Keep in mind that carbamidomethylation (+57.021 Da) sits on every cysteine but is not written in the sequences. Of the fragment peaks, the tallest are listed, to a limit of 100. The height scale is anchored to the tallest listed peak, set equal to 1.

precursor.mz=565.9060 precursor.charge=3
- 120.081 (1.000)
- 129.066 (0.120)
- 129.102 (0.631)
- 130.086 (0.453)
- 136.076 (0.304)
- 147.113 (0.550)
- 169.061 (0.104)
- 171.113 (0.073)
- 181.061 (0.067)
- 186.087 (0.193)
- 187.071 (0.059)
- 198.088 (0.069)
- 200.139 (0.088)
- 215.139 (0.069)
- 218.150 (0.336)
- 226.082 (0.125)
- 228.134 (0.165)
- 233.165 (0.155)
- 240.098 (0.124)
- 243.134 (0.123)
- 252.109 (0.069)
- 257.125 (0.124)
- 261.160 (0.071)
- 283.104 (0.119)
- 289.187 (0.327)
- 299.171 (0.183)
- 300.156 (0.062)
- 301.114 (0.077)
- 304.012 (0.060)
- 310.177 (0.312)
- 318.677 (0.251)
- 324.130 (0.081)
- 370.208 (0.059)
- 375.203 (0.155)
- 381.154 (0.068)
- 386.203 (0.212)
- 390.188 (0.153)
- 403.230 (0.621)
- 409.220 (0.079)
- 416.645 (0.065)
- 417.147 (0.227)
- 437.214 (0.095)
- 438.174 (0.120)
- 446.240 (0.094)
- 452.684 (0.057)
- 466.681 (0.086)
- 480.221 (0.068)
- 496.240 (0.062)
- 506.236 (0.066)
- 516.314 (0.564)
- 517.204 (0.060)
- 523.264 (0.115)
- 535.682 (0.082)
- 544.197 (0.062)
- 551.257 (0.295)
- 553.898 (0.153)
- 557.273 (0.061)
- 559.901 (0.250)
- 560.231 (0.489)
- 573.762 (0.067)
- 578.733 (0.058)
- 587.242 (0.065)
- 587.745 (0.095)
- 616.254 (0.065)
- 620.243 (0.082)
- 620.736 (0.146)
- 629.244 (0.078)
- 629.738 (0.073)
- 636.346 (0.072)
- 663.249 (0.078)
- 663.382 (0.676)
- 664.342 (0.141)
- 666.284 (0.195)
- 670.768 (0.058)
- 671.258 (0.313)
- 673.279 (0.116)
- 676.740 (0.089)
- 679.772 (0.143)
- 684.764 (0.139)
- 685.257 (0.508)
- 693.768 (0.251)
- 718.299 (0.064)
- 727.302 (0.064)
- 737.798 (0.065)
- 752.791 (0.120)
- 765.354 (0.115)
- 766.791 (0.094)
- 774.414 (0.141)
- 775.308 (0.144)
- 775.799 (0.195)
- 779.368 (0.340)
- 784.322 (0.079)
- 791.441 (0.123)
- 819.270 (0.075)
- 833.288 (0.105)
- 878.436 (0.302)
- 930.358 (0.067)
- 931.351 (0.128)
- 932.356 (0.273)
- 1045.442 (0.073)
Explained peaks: 147.113 y(1), 310.177 y(2), 496.240 y(4), 727.302 y(11)²⁺, 784.322 y(12)²⁺, 129.102 y(1)-H2O, 130.086 y(1)-NH3, 573.762 y(9)-H2O²⁺, 718.299 y(11)-H2O²⁺, 226.082 b(2)-NH3, 775.308 b(6)-NH3, 559.901 prec-H2O³⁺, 560.231 prec-NH3³⁺, 299.171 int. QLG, 300.156 int. LGE, 517.204 int. NCEL, 120.081 immonium F, 136.076 immonium Y
Match: QNCELFEQLGEYK and a calcium ion in place of two protons (+37.947 Da), position not fixed by the fragments
Conf.: 0.65
Neutral mass: 1694.696 Da

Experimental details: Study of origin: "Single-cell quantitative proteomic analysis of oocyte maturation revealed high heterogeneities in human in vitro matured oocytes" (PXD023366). The sample was obtained from Homo sapiens. Experimental condition: material: oocyte (single cell); time: metaphase II; treatment: in vivo maturation. Proteolysis was carried out with trypsin. How were the spectra acquired? On Q Exactive HF, using HCD.